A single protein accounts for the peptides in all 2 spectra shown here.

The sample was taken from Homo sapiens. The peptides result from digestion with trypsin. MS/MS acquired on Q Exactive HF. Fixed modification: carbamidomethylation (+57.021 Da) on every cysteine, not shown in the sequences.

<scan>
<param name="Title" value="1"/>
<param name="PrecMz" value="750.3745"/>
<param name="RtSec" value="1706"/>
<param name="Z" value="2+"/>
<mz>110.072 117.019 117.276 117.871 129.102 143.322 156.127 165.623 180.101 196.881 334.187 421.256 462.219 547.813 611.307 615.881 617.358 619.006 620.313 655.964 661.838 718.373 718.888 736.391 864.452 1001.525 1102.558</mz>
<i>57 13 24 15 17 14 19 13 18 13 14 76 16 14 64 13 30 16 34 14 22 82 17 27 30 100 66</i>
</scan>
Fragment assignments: y3 (421.256), y6 (736.391), y7 (864.452), y8 (1001.525), y9 (1102.558), y10^2+ (620.313), y10-H2O^2+ (611.307), b3-CH4SO (334.187), parent-CH4SO^2+ (718.373), imm(H) (110.072)
Candidates, best first:
1. LM(ox)HTHQTVDFVR 99%

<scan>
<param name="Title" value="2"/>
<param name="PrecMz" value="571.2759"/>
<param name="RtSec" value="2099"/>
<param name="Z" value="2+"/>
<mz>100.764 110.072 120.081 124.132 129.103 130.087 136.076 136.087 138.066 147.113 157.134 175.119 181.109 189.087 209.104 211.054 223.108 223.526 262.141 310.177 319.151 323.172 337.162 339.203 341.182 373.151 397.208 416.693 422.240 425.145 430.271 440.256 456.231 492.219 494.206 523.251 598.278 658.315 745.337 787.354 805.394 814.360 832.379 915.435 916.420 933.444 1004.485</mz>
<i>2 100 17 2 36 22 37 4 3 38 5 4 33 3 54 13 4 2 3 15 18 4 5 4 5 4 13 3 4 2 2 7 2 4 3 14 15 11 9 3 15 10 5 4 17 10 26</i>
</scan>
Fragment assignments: y1 (147.113), y2 (310.177), y3 (397.208), y6 (658.315), y7 (805.394), y8 (933.444), y9 (1004.485), b2 (209.104), b3 (337.162), b6 (598.278), b7 (745.337), b8 (832.379), b8^2+ (416.693), y1-H2O (129.103), y1-NH3 (130.087), y8-H2O (915.435), y8-NH3 (916.420), b3-H2O (319.151), b5-H2O (523.251), b8-H2O (814.360), a2 (181.109), imm(H) (110.072), imm(F) (120.081), imm(Y) (136.076)
Candidates, best first:
1. HAQFGGFSYK 99%

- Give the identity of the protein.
  Inositol oxygenase (MIOX, Q9UGB7).

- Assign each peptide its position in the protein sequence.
  LMHTHQTVDFVR (46-57), HAQFGGFSYK (60-69).

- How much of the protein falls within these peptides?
  Sequence coverage: 22/285 residues, 8%.